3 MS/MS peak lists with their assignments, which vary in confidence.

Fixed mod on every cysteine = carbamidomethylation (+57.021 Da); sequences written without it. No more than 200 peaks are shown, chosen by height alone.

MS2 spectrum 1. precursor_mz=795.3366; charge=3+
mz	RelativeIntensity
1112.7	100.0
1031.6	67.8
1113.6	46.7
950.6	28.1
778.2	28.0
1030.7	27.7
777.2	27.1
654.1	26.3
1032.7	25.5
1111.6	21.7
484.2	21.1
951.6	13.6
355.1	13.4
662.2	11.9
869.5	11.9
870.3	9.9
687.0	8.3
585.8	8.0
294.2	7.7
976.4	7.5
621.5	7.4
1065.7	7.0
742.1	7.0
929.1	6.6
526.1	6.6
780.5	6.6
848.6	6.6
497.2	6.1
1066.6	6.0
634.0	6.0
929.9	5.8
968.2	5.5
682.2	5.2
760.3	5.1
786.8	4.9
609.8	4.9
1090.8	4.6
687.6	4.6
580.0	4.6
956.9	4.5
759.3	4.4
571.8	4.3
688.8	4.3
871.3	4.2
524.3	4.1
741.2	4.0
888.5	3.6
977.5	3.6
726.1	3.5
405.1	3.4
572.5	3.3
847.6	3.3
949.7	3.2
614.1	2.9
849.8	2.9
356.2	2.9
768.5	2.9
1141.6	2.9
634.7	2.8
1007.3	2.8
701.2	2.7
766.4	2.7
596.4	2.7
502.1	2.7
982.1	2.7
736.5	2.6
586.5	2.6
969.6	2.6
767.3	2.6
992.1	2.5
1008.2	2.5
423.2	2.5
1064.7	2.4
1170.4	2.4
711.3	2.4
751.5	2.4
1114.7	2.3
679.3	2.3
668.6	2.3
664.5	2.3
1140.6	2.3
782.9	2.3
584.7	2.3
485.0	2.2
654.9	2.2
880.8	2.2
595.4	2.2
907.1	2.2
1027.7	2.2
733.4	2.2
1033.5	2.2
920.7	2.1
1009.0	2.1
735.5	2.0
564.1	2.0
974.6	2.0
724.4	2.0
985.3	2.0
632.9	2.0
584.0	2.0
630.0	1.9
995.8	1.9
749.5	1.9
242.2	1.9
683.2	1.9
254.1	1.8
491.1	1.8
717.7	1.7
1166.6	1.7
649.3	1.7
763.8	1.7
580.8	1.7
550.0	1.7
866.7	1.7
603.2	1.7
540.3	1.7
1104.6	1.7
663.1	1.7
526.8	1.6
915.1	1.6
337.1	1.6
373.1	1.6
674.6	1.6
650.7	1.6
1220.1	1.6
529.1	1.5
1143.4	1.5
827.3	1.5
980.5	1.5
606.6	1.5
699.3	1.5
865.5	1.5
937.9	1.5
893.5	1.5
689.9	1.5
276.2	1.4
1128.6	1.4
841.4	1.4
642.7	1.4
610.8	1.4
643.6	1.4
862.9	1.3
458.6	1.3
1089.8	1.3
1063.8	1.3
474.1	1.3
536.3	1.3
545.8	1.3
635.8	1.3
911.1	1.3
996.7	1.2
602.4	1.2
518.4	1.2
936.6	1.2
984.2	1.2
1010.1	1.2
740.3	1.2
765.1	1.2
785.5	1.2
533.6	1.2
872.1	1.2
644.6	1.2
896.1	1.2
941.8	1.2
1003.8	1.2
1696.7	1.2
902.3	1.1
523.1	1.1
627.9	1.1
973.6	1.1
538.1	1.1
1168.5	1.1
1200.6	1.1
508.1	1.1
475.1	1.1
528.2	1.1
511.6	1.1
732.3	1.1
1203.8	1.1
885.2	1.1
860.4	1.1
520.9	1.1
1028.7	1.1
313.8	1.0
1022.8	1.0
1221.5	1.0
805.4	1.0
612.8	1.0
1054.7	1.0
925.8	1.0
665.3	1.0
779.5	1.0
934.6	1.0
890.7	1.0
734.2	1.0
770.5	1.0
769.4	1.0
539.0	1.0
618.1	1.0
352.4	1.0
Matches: no reliable match
Observed mass: 2382.988 Da

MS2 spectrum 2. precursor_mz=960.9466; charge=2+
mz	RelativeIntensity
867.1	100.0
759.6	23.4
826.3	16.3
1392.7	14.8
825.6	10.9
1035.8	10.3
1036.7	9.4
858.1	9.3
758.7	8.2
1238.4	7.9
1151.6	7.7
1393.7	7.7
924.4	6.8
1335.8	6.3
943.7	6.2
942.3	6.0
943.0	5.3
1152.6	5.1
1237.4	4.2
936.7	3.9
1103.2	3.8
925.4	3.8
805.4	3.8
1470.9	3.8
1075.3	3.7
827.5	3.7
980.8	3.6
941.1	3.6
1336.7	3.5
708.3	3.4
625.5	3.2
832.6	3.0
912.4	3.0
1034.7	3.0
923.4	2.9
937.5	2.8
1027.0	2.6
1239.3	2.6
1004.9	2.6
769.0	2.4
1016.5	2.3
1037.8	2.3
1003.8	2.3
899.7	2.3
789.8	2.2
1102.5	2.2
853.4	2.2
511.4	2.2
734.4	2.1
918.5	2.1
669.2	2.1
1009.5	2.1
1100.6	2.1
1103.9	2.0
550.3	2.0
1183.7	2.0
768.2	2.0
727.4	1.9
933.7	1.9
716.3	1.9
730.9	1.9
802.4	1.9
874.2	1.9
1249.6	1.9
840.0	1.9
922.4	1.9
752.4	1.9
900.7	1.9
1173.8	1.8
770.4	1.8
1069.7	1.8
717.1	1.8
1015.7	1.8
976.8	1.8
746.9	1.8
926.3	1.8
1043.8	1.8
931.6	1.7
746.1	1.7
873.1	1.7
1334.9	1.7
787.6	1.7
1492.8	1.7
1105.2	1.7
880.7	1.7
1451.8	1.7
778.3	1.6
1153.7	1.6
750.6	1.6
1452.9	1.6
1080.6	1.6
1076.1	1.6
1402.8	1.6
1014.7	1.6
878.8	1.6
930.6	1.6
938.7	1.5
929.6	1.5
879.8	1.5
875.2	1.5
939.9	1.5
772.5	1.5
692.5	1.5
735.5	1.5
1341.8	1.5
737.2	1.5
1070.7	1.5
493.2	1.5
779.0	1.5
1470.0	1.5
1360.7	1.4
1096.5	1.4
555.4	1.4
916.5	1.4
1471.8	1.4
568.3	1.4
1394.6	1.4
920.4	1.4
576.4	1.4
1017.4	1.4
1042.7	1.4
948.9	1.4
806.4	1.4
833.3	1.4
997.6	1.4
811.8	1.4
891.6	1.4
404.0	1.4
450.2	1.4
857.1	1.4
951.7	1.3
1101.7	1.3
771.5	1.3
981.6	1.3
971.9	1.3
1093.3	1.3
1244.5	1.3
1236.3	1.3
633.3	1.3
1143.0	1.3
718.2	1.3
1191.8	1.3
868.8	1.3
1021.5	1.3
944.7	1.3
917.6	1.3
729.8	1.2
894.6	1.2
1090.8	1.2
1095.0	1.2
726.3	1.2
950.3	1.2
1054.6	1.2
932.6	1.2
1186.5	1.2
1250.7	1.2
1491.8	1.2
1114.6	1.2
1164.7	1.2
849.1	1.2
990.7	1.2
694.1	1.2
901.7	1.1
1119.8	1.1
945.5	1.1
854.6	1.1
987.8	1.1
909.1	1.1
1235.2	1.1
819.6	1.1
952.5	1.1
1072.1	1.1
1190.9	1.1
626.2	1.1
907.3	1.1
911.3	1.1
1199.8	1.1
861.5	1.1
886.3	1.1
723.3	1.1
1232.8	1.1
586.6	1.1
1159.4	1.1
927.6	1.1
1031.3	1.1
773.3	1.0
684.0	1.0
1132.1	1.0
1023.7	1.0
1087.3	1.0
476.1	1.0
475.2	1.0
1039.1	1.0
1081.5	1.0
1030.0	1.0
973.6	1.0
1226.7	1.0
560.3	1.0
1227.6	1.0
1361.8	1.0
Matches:
- STPGSVGPSPGGSGYGGSWAR (prob. 90%)
Mods: none | Chemical formula: C82H121N25O29 | Explained intensity: 32% | Observed mass: 1919.879 Da
Ions assigned: 867.1 [y19++], 1392.7 [y15+], 858.1 [y19-H2O++], 1238.4 [y13+], 1151.6 [y12+], 1393.7 [y15+ M+1], 924.4 [b11+], 1335.8 [y14+], 1152.6 [y12+ M+1], 925.4 [b11+ M+1], 1336.7 [y14+ M+1], 923.4 [y9-NH3+], 1239.3 [y13+ M+1], 853.4 [y8+], 511.4 [b6-H2O+], 854.6 [y8+ M+1]

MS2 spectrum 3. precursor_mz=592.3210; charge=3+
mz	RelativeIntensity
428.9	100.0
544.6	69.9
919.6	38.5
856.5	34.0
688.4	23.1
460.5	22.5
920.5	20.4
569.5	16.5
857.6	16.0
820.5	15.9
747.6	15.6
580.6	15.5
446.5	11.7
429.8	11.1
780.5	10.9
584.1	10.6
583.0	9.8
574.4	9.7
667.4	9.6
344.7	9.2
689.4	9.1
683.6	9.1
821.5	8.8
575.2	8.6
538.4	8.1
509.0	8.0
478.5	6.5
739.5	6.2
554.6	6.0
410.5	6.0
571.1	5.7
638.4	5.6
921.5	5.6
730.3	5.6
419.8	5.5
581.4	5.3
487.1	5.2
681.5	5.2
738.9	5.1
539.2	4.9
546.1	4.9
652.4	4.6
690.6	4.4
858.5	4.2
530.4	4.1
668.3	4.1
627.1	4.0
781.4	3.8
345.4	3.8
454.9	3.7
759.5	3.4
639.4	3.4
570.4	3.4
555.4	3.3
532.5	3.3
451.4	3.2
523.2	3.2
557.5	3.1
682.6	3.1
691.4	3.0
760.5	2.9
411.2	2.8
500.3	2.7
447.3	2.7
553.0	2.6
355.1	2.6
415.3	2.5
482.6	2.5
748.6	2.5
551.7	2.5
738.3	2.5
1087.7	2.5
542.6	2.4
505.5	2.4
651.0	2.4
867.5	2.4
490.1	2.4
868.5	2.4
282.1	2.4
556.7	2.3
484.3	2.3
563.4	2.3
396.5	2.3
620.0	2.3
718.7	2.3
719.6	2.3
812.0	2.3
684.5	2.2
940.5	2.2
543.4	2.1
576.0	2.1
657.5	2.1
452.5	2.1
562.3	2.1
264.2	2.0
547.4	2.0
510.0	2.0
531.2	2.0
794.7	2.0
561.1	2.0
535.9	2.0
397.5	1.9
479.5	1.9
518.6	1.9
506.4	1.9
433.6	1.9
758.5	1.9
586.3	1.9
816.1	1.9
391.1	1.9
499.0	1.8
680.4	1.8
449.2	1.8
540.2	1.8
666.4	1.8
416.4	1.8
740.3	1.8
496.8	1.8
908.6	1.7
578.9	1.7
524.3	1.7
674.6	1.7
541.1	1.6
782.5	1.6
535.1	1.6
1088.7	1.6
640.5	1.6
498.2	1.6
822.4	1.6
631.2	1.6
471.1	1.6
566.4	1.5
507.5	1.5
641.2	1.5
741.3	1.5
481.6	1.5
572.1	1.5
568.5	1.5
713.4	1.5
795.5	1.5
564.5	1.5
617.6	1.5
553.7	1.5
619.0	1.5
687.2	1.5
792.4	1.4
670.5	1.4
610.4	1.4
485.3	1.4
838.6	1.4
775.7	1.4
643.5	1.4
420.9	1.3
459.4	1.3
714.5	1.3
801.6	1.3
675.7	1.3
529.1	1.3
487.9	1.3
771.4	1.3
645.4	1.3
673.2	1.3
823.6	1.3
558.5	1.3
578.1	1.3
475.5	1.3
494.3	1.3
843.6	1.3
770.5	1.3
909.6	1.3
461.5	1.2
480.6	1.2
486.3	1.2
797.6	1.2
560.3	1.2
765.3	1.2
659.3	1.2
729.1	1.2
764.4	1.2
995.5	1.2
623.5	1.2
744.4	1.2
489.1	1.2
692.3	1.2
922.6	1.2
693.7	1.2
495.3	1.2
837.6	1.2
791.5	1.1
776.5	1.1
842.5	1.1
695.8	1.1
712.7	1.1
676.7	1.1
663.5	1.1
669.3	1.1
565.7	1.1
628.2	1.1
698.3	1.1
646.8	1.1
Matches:
- KAIWTGYVPAPTNQTK (prob. 90%)
Mods: none | Chemical formula: C82H127N21O23 | Explained intensity: 44% | Observed mass: 1773.941 Da
Ions assigned: 428.9 [y8++], 544.6 [b10++], 919.6 [b8+], 856.5 [y8+], 688.4 [y6+], 460.5 [b8++], 920.5 [b8+ M+1], 857.6 [y8+ M+1], 820.5 [b7+], 584.1 [b11-H2O++], 574.4 [y5-NH3+], 344.7 [y6++], 689.4 [y6+ M+1], 821.5 [b7+ M+1], 759.5 [y7+], 1087.7 [b10+], 657.5 [b6+], 1088.7 [b10+ M+1]

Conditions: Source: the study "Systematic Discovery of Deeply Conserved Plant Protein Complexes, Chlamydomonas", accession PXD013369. Sample species: Chlamydomonas reinhardtii. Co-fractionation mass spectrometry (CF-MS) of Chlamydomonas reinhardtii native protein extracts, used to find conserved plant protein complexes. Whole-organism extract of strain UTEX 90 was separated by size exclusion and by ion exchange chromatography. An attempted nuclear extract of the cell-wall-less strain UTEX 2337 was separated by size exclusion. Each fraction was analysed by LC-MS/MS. Cleavage enzyme: trypsin. Fragments were measured at unit resolution, so match them within 0.5 m/z.